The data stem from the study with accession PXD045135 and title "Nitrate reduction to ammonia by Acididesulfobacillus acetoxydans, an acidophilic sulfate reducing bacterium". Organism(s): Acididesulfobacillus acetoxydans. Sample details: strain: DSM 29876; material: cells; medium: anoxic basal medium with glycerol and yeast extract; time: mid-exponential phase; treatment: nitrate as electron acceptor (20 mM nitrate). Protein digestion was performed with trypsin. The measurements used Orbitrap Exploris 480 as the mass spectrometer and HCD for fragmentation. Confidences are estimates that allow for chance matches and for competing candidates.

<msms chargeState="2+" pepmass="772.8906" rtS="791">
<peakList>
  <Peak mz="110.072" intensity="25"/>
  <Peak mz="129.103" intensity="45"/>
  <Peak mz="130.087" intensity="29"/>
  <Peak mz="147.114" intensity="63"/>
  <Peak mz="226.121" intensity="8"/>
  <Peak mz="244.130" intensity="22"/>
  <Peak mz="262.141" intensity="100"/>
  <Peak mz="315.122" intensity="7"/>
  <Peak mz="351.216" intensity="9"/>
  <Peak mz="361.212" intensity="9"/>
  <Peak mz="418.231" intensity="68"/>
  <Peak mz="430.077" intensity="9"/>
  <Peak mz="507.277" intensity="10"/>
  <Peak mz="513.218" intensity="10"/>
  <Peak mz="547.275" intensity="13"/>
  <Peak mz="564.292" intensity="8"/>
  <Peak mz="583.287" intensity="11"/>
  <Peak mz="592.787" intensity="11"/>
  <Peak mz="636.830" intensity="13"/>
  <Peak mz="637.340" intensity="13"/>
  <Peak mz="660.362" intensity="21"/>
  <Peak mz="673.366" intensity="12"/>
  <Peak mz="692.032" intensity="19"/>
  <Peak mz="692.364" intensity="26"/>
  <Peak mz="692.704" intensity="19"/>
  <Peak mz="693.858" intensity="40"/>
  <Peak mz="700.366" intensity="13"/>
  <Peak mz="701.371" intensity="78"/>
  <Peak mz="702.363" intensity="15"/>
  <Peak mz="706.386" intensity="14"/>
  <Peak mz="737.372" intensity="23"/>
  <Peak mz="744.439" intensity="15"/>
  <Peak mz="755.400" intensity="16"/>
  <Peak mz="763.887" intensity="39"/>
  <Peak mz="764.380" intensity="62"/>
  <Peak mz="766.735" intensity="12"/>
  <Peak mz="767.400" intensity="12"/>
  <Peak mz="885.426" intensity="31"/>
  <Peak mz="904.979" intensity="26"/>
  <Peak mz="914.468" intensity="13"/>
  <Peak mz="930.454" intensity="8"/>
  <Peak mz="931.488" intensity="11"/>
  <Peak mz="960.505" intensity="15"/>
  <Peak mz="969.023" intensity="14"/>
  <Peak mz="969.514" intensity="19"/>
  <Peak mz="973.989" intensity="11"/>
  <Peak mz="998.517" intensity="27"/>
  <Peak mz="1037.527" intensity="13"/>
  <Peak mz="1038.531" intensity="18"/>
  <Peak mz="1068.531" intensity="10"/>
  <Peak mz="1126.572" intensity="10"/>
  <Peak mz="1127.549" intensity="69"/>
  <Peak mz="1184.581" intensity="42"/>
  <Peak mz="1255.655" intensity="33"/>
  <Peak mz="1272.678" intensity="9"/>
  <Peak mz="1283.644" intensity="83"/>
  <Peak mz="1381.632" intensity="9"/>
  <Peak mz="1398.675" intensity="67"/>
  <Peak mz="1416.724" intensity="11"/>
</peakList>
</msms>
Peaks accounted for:
ion	m/z
y1	147.11
y2	262.14
y3	361.21
y4	418.23
y5	547.28
y6	660.36
y8	931.49
y12	1272.68
y12++	636.83
y13++	693.86
y14++	737.37
b9	885.43
b10	998.52
b11	1127.55
b12	1184.58
b12++	592.79
b13	1283.64
b14	1398.68
y1-H2O	129.10
y1-NH3	130.09
y2-H2O	244.13
y8-NH3	914.47
y12-NH3	1255.66
b14-NH3	1381.63
p-H2O++	763.89
p-NH3++	764.38
Match: ASNGGNIRDLEGVDK
Confidence in the match: near certain
Modified residues: none
Precursor error: +4.9 ppm
Cleavages seen: 10 of 14
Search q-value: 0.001
Protein's organism: Acididesulfobacillus acetoxydans
Neutral mass: 1543.767 Da